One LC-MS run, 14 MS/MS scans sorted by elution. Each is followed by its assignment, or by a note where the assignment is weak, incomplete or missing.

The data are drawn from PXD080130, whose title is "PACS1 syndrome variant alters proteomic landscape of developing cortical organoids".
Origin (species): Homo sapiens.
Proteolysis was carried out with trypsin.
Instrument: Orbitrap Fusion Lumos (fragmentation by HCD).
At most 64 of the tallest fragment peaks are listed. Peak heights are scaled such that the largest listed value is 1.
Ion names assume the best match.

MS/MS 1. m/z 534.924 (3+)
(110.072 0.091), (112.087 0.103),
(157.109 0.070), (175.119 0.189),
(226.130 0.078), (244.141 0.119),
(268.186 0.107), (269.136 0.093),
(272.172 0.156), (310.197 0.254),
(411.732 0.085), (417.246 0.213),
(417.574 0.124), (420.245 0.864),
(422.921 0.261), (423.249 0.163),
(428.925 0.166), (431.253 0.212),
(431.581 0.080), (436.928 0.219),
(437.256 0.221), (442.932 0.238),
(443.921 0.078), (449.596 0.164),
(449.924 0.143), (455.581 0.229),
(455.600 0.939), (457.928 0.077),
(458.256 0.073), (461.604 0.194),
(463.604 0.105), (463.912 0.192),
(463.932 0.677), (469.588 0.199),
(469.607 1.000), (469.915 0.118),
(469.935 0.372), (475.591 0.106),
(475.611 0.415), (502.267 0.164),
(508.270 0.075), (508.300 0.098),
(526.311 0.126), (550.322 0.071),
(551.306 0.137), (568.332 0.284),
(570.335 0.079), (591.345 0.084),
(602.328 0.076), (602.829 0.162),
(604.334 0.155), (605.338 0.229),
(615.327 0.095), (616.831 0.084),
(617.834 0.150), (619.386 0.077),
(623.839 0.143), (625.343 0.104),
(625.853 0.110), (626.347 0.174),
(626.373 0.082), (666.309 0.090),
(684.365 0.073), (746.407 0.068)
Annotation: 110.072 (immonium H), 112.087 (immonium R-NH3), 157.109 (y1-H2O), 175.119 (y1), 244.141 (y2-H3PO4), 310.197 (b3²⁺), 420.245 (b5-H3PO4²⁺), 502.267 (parent-H3PO4³⁺), 568.332 (y5-H3PO4), 619.386 (b3), 666.309 (y5)
Leading candidate: (tmtpro)-SARHT(ph)PARS(ph)R (prob. 90%)
Calculated mass: 1601.7513 Da
Protein's organism: Homo sapiens

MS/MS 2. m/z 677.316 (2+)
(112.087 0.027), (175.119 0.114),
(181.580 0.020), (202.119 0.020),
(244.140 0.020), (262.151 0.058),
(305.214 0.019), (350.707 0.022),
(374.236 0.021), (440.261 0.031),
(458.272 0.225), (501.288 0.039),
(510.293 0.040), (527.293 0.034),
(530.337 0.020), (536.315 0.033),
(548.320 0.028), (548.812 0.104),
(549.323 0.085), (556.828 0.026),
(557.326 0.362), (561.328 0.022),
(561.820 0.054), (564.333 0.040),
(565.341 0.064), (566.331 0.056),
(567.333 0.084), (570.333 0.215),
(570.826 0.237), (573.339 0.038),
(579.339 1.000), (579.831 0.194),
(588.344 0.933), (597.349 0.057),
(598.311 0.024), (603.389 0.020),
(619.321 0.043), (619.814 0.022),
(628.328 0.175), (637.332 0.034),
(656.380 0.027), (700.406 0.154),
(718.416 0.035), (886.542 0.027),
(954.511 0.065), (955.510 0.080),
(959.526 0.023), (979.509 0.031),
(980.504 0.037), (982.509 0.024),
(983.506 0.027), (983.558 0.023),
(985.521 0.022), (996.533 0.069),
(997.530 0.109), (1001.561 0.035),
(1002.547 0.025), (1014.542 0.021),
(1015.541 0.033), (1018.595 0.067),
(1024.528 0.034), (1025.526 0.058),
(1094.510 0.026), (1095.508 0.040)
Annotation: 112.087 (immonium R-NH3), 175.119 (y1), 244.140 (y2-H2O), 262.151 (y2), 305.214 (whole tag), 440.261 (y4-H2O), 458.272 (y4), 527.293 (y5-H3PO4), 530.337 (b2-H3PO4), 628.328 (parent-H3PO4²⁺)
Leading candidate: (tmtpro)-S(ph)RTS(ph)PVSR (prob. 80%) / (tmtpro)-S(ph)RTSPVS(ph)R (prob. 5%) / something unlisted (prob. 15%)
Same sequence; the site is what is uncertain.
Protein's organism: Homo sapiens

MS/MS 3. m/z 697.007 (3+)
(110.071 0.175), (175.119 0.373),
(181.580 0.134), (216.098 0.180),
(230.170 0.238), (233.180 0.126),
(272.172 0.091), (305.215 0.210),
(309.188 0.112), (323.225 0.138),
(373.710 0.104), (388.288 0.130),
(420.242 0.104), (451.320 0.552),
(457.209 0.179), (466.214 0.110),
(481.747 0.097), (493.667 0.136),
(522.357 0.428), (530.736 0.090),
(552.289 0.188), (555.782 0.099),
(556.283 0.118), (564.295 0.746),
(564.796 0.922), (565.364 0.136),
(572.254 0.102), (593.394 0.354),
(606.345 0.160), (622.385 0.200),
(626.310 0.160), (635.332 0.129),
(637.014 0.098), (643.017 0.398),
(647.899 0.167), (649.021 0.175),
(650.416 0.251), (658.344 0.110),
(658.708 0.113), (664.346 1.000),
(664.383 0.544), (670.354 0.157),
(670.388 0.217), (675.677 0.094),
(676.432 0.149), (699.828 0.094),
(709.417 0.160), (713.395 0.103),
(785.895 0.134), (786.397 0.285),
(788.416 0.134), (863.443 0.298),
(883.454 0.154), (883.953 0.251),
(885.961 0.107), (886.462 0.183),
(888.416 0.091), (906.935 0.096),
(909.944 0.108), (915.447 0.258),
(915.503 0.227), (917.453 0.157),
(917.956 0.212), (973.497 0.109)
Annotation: 305.215 (whole tag), 309.188 (b3-H3PO4²⁺), 373.710 (b4-H3PO4²⁺), 451.320 (y1), 457.209 (b5-H2O²⁺), 466.214 (b5²⁺), 481.747 (b6-H3PO4²⁺), 522.357 (y2), 530.736 (b6²⁺), 572.254 (b7-H2O²⁺), 593.394 (y3), 626.310 (b9-H3PO4²⁺), 664.346 (parent-H3PO4³⁺), 675.677 (parent-CH4SO³⁺), 676.432 (y4-CH4SO), 699.828 (b10-H3PO4²⁺)
Leading candidate: (tmtpro)-SRS(ph)ESETSTM(ox)AAK(tmtpro) (prob. 60%) / (tmtpro)-S(ph)RSESETSTM(ox)AAK(tmtpro) (prob. 35%)
Same sequence; the site is what is uncertain.
Protein's organism: Homo sapiens

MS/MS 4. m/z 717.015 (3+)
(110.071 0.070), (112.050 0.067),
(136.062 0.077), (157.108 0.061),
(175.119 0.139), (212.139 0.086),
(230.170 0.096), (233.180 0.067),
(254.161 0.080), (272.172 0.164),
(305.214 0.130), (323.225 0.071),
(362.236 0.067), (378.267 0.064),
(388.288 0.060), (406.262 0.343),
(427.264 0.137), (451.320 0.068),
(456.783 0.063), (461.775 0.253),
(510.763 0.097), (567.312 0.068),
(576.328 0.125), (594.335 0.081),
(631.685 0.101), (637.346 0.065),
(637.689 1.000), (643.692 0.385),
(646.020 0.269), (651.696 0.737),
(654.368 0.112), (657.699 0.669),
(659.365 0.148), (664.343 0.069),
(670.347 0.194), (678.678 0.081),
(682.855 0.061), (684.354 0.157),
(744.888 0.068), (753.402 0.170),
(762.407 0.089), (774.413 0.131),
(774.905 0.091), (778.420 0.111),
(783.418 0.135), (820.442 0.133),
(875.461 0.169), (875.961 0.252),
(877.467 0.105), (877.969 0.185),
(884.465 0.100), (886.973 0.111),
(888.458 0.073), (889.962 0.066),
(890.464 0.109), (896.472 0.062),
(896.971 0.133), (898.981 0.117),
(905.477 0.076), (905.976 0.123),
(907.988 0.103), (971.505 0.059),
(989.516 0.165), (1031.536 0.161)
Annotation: 157.108 (y1-H2O), 175.119 (y1), 254.161 (y2-H2O), 272.172 (y2), 305.214 (whole tag), 378.267 (a1), 406.262 (b1), 427.264 (b5²⁺), 461.775 (b6-H3PO4²⁺), 510.763 (b6²⁺), 637.346 (y5-NH3), 654.368 (y5), 684.354 (parent-H3PO4³⁺), 820.442 (y7-H3PO4), 1031.536 (y9-H3PO4)
Leading candidate: (tmtpro)-TPPPRS(ph)PNPS(ph)PERPR (prob. 99%)
Calculated mass: 2148.0203 Da
Protein's organism: Homo sapiens

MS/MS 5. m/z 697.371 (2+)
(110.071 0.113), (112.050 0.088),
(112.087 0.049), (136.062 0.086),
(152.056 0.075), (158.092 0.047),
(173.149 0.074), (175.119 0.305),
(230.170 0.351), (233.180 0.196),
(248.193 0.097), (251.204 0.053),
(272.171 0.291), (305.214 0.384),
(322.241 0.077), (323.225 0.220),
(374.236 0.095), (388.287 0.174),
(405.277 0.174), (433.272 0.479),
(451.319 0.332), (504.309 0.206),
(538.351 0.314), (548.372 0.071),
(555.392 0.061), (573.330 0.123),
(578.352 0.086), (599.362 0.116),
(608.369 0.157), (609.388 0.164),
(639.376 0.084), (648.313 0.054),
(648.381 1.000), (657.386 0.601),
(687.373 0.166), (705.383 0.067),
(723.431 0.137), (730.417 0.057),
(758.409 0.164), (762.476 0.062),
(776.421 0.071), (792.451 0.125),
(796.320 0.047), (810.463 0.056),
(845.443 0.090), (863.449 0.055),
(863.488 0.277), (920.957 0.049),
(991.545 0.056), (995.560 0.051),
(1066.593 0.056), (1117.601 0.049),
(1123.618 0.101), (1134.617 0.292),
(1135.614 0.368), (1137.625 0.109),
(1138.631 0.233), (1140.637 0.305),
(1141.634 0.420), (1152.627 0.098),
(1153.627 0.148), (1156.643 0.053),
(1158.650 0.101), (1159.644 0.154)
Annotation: 305.214 (whole tag), 405.277 (a1), 433.272 (b1), 451.319 (y1), 504.309 (b2), 538.351 (y2), 573.330 (b3-H3PO4), 609.388 (y3), 648.381 (parent-H3PO4²⁺), 687.373 (b4-H3PO4), 723.431 (y4), 758.409 (b5-H3PO4), 792.451 (y5-H3PO4), 845.443 (b6-H3PO4), 863.488 (y6-H3PO4)
Leading candidate: (tmtpro)-QAS(ph)NASK(tmtpro) (prob. 99%)
Calculated mass: 1392.7259 Da
Protein's organism: Homo sapiens

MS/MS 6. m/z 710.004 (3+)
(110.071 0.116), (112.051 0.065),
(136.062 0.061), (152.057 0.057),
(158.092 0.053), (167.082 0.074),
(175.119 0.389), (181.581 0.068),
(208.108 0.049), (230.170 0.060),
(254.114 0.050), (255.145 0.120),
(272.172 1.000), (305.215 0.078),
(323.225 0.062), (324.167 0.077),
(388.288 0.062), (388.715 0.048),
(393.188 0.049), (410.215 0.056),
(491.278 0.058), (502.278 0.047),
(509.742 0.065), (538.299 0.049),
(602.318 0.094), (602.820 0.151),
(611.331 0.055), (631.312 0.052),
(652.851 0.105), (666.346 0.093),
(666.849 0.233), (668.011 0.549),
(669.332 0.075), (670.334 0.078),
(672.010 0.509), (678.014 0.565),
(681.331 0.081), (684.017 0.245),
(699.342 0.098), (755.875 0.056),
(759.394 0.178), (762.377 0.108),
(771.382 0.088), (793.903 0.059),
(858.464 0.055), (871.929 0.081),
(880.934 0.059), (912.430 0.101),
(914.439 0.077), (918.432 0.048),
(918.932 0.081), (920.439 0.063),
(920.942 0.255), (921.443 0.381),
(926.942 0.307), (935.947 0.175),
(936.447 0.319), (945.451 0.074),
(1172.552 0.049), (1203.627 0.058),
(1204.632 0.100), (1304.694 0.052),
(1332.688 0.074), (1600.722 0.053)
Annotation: 158.092 (y1-NH3), 175.119 (y1), 255.145 (y2-NH3), 272.172 (y2), 305.215 (whole tag), 388.715 (b4²⁺), 491.278 (b2), 502.278 (b6²⁺), 602.318 (b8²⁺), 666.346 (b9²⁺), 699.342 (y7-H3PO4), 759.394 (b4-NH3), 858.464 (b5-NH3), 1203.627 (b8)
Leading candidate: (tmtpro)-ADREVQAEQPSSSS(ph)PR (prob. 55%) / (tmtpro)-ADREVQAEQPS(ph)SSSPR (prob. 15%) / (tmtpro)-ADREVQAEQPSS(ph)SSPR (prob. 10%) / (tmtpro)-ADREVQAEQPSSS(ph)SPR (prob. 5%)
Same sequence; the site is what is uncertain.
Protein's organism: Homo sapiens

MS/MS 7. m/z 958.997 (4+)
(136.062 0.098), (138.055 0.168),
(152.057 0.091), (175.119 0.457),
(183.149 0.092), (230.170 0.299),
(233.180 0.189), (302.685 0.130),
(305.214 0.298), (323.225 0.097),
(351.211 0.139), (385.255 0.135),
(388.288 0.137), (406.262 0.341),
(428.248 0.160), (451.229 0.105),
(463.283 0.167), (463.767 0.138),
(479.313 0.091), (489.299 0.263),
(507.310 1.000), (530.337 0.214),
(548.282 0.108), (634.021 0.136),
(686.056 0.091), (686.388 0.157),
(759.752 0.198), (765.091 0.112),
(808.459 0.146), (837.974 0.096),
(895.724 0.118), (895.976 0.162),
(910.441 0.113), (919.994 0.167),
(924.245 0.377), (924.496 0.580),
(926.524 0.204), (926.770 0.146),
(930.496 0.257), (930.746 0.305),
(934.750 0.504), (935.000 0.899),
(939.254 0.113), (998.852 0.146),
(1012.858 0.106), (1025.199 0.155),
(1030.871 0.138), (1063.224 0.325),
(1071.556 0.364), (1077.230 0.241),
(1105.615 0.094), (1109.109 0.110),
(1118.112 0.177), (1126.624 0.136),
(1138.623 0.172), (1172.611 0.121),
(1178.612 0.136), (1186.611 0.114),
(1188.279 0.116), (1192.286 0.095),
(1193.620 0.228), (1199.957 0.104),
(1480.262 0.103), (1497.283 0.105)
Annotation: 175.119 (y1), 305.214 (whole tag), 385.255 (y3), 406.262 (b1), 451.229 (int. PPGAQ), 479.313 (a2), 489.299 (b2-H2O), 507.310 (b2), 548.282 (int. PPPGAQ), 686.056 (y18³⁺), 686.388 (y18³⁺ isotope), 837.974 (y15²⁺), 926.524 (b7)
Leading candidate: (tmtpro)-TTPPPGAQC(cam)EVPAS(ph)PQRPSRPGALPEQTRPLR (prob. 55%) / something unlisted (prob. 45%)

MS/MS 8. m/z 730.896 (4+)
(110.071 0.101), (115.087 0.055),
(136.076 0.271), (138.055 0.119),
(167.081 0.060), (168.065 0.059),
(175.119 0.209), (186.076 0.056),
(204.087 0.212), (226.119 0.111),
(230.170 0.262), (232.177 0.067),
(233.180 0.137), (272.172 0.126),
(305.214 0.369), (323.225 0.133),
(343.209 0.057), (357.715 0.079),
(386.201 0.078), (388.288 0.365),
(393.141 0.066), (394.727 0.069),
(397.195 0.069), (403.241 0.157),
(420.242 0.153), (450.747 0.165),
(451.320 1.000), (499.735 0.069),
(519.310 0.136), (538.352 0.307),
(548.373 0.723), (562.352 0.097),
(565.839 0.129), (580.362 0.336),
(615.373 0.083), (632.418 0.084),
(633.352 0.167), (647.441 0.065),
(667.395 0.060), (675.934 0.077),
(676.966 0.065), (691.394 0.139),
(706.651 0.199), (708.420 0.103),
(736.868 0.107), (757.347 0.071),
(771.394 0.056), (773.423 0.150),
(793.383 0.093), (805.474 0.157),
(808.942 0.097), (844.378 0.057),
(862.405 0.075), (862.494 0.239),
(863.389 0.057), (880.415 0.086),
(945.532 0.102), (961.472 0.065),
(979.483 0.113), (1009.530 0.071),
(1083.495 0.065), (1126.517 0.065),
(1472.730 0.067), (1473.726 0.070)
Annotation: 305.214 (whole tag), 357.715 (b4-H3PO4²⁺), 450.747 (b6-H3PO4²⁺), 451.320 (y1), 499.735 (b6²⁺), 548.373 (y2), 632.418 (y6²⁺), 647.441 (y3), 675.934 (y7²⁺), 736.868 (b11-H3PO4²⁺), 1126.517 (b7), 1472.730 (b11-H3PO4), 1473.726 (b11-H3PO4 isotope)
Leading candidate: (tmtpro)-RS(ph)PSADQSLEDSPSK(tmtpro)VPK(tmtpro) (prob. 45%) / (tmtpro)-RSPS(ph)ADQSLEDSPSK(tmtpro)VPK(tmtpro) (prob. 45%)
Same sequence; the site is what is uncertain.
Protein's organism: Homo sapiens

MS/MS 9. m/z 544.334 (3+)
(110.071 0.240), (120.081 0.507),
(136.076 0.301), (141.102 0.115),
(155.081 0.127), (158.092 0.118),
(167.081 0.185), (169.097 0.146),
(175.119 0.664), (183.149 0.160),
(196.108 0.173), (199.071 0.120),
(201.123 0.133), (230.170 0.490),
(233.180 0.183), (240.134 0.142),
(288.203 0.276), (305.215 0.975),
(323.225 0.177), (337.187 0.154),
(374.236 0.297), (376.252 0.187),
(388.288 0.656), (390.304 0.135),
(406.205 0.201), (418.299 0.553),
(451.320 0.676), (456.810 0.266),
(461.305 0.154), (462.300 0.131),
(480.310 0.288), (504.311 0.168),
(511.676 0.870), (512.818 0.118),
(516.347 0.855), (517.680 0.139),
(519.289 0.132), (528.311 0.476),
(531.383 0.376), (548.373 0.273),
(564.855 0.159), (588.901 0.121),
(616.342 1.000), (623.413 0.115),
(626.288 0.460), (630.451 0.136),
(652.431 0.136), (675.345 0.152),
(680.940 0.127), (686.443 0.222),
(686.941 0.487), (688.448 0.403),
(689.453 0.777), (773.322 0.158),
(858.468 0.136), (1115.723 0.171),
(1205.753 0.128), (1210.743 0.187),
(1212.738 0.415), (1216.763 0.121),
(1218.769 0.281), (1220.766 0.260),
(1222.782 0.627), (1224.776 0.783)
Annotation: 158.092 (y1-NH3), 175.119 (y1), 288.203 (y2), 305.215 (whole tag), 390.304 (a1), 418.299 (b1), 511.676 (parent-H3PO4³⁺), 531.383 (b2), 588.901 (b5²⁺), 623.413 (b6-H3PO4²⁺), 630.451 (b3), 1115.723 (y7-H3PO4)
Leading candidate: (tmtpro)-LLVNK(tmtpro)S(ph)IR (prob. 99%)
Calculated mass: 1629.9828 Da
Protein's organism: Homo sapiens

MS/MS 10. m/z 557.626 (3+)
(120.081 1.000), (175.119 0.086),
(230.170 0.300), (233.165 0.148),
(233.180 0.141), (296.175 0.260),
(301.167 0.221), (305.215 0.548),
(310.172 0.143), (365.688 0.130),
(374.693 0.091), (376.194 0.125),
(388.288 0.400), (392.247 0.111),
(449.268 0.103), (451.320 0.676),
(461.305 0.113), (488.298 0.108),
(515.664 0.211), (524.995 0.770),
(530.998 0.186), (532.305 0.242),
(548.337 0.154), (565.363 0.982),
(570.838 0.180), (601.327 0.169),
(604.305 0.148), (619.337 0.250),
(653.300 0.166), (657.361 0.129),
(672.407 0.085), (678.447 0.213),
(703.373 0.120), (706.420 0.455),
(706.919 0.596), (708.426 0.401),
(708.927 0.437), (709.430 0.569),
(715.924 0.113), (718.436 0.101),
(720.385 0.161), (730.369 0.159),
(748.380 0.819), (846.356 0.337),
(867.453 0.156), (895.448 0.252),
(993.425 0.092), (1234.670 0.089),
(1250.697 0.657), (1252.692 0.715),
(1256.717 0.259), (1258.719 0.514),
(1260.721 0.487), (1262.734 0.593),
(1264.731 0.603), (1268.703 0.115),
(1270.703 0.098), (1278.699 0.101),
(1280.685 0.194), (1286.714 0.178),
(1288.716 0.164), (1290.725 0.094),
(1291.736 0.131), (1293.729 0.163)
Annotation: 120.081 (immonium F), 305.215 (whole tag), 392.247 (b1), 449.268 (b2), 451.320 (y1), 532.305 (b3-H3PO4), 548.337 (y2-NH3), 565.363 (y2), 619.337 (b4-H3PO4), 678.447 (y3), 748.380 (b5-H3PO4), 846.356 (b5), 895.448 (b6-H3PO4), 993.425 (b6)
Leading candidate: (tmtpro)-SGT(ph)SEFLNK(tmtpro) (prob. 80%) / (tmtpro)-SGTS(ph)EFLNK(tmtpro) (prob. 15%)
Same sequence; the site is what is uncertain.
Protein's organism: Homo sapiens

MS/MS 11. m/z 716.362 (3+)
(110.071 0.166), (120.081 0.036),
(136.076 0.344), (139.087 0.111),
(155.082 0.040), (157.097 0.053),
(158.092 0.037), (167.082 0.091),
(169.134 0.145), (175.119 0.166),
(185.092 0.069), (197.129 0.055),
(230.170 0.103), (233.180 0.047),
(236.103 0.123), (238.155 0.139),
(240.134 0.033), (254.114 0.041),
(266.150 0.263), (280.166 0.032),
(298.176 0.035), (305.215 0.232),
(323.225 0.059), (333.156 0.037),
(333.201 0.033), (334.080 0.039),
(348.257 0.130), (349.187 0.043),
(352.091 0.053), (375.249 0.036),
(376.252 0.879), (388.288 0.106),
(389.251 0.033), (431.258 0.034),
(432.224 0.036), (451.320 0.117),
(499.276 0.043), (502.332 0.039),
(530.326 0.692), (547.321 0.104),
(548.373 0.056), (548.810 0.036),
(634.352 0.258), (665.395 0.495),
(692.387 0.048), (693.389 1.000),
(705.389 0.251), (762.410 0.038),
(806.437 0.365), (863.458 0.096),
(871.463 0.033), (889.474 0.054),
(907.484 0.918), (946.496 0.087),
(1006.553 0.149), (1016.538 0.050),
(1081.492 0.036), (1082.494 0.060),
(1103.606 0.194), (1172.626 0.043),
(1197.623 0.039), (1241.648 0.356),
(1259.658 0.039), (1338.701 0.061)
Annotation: 136.076 (immonium Y), 155.082 (int. PG), 157.097 (int. PS-CO), 158.092 (y1-NH3), 167.082 (int. PS-H2O), 169.134 (int. PV-CO), 175.119 (y1), 185.092 (int. PS), 197.129 (int. PV), 280.166 (int. PVT-H2O), 298.176 (int. PVT), 305.215 (whole tag), 334.080 (int. PSS(ph)-H2O), 348.257 (a1), 352.091 (int. PSS(ph)), 376.252 (b1), 389.251 (y3), 502.332 (a3), 530.326 (b3), 547.321 (y5), 634.352 (y6), 665.395 (a4), 693.389 (b4), 705.389 (y7), 806.437 (y8), 889.474 (y9-H2O), 907.484 (y9), 946.496 (b7-H3PO4), 1006.553 (y10), 1103.606 (y11), 1172.626 (y12-H3PO4), 1259.658 (y13-H3PO4)
Leading candidate: (tmtpro)-APGYPSS(ph)PVTTASGTTLR (prob. 80%) / (tmtpro)-APGYPS(ph)SPVTTASGTTLR (prob. 15%)
Same sequence; the site is what is uncertain.
Protein's organism: Homo sapiens

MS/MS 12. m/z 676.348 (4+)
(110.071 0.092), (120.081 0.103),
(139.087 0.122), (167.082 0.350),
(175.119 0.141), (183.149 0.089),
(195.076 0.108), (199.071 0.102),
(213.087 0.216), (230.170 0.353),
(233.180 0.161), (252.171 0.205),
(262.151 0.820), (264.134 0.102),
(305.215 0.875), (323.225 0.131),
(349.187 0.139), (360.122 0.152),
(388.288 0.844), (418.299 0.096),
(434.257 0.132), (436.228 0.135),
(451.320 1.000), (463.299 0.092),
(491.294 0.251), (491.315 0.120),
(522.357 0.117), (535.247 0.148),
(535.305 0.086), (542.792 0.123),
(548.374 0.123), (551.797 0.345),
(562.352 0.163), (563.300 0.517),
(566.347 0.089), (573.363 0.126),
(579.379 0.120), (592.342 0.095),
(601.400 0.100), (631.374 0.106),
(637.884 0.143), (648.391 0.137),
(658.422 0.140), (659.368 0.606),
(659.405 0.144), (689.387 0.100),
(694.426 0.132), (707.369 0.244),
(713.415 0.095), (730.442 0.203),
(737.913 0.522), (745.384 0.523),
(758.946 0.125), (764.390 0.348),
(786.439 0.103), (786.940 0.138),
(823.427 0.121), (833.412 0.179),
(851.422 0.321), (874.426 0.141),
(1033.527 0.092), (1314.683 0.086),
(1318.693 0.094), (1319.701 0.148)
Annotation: 175.119 (y1), 262.151 (y2), 305.215 (whole tag), 463.299 (a1), 491.294 (b1), 535.247 (y5), 592.342 (b2), 601.400 (int. PAK(tmtpro)), 659.405 (int. K(tmtpro)EP), 689.387 (y10²⁺), 707.369 (b3), 730.442 (int. PAK(tmtpro)E), 737.913 (y11²⁺), 745.384 (y7), 764.390 (b4), 786.439 (y12²⁺), 786.940 (y12²⁺ isotope), 823.427 (a5), 833.412 (b5-H2O), 851.422 (b5), 874.426 (y8), 1033.527 (b7-H3PO4)
Leading candidate: (tmtpro)-WTDGSLS(ph)PPAK(tmtpro)EPLASDSR (prob. 98%)
Calculated mass: 2701.3610 Da
Protein's organism: Homo sapiens

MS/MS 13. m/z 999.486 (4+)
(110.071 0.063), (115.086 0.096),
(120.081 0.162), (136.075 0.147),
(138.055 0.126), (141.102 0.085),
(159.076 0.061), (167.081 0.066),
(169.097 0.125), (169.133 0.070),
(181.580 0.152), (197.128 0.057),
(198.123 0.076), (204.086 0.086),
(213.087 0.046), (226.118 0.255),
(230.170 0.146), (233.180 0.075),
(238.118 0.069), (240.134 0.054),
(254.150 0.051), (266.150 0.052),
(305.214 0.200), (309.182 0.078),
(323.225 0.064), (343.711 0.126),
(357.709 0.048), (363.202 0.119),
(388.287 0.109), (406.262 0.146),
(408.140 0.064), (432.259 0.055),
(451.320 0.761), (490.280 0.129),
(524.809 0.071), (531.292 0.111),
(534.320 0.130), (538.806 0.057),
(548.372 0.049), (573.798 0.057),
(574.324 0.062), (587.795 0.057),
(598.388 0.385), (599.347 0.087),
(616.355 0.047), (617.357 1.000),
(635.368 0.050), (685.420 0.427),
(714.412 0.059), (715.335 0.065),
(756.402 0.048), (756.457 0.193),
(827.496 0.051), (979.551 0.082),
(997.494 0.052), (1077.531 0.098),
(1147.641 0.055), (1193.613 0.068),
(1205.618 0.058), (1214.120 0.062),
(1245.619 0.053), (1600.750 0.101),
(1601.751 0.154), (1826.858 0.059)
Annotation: 120.081 (immonium F), 136.075 (immonium Y), 141.102 (int. PA-CO), 159.076 (int. AS), 169.097 (int. PA), 169.133 (int. PV-CO), 197.128 (int. PV), 198.123 (int. PQ-CO), 226.118 (int. PQ), 266.150 (int. PAP), 305.214 (whole tag), 406.262 (b1), 408.140 (int. YED), 451.320 (y1), 534.320 (b2), 598.388 (y2), 617.357 (b3-H3PO4), 685.420 (y3), 714.412 (b4-H3PO4), 715.335 (b3), 756.457 (y4), 827.496 (y5), 1077.531 (b7-H3PO4), 1205.618 (y19-NH3²⁺), 1214.120 (y19²⁺), 1245.619 (b9-H3PO4)
Leading candidate: (tmtpro)-TQT(ph)PPVS(ph)PAPQPTEERLPSSPVYEDAASFK(tmtpro) (prob. 90%)
Calculated mass: 3993.9299 Da
Protein's organism: Homo sapiens

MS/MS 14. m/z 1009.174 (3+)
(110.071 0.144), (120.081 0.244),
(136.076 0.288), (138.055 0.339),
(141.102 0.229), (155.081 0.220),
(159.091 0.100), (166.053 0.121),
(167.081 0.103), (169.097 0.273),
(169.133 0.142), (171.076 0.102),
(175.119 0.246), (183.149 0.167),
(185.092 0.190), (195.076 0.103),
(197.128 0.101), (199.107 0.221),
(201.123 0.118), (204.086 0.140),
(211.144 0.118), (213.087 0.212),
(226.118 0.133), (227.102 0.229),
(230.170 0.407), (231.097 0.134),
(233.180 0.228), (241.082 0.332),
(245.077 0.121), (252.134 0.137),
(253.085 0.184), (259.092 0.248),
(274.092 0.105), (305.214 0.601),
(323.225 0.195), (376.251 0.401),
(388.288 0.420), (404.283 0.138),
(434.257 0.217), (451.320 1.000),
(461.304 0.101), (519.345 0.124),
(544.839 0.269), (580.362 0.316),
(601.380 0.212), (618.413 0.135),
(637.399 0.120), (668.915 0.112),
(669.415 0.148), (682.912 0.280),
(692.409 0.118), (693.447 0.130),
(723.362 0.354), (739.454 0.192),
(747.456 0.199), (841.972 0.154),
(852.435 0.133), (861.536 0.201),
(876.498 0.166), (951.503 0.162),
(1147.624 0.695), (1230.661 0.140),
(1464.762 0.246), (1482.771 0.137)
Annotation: 136.076 (immonium Y), 159.091 (immonium W), 175.119 (y1), 305.214 (whole tag), 434.257 (b1), 723.362 (b4-H3PO4), 852.435 (y6), 951.503 (y7), 1147.624 (y9), 1230.661 (y10-H3PO4), 1464.762 (y12-H3PO4)
Leading candidate: (tmtpro)-EYGS(ph)PLK(tmtpro)AYT(ph)PVVVTQWYR (prob. 90%)
Calculated mass: 3024.5049 Da
Protein's organism: Homo sapiens